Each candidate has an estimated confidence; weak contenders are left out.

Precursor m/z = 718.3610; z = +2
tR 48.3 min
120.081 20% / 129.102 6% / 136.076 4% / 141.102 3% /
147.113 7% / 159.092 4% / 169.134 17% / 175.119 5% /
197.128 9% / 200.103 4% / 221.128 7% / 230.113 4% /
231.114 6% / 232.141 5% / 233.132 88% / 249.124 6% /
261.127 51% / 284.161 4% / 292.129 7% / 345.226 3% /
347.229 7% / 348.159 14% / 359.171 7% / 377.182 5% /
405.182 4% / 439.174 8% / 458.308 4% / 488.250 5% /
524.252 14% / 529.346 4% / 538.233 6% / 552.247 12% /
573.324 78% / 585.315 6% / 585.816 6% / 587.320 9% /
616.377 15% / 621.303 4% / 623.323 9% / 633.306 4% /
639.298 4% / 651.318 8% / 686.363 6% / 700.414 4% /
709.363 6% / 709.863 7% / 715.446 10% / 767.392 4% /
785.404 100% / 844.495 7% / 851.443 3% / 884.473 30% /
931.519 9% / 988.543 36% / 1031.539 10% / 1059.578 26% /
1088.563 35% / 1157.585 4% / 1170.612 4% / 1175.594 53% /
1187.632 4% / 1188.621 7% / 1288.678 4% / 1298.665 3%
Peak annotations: y_1 +K (147.113), y_3 +SL (347.229), y_5 +PE (573.324), y_7 +PD (785.404), y_8 +V (884.473), y_9 +F (1031.539), y_10 +G (1088.563), y_11 +S (1175.594), y_12 +L (1288.678), b_2 +M[Oxidation]L (261.127), b_3 +S (348.159), b_4 +G (405.182), b_5 +F (552.247), b_6 +V (651.318), y_1-H2O (129.102), y_7-H2O (767.392), y_11-H2O (1157.585), b_2-CH4SO (197.128), b_3-CH4SO (284.161), b_5-CH4SO (488.250), b_6-CH4SO (587.320), b_6-H2O (633.306), a_2 (233.132), a_4 (377.182), a_5 (524.252), a_6 (623.323), parent-CH4SO++ (686.363), int. SGF (292.129), int. PDPESL (639.298), imm F (120.081)
Shortlist:
1) M[Oxidation]LSGFVPDPESLK: 99%
Chemical formula: C64H102N14O21S; Theoretical neutral mass: 1434.7065 Da; Error: +0.7 ppm; Measured neutral mass: 1434.707 Da

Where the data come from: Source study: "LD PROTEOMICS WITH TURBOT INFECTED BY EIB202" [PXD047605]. The material is from Scophthalmus maximus. Sample conditions: material: liver lipid droplets; time: 48 hours post-injection; treatment: PBS injection (control). Peptides were generated by digestion with trypsin. For these measurements the instrument was Q Exactive HF and fragmentation was done by HCD.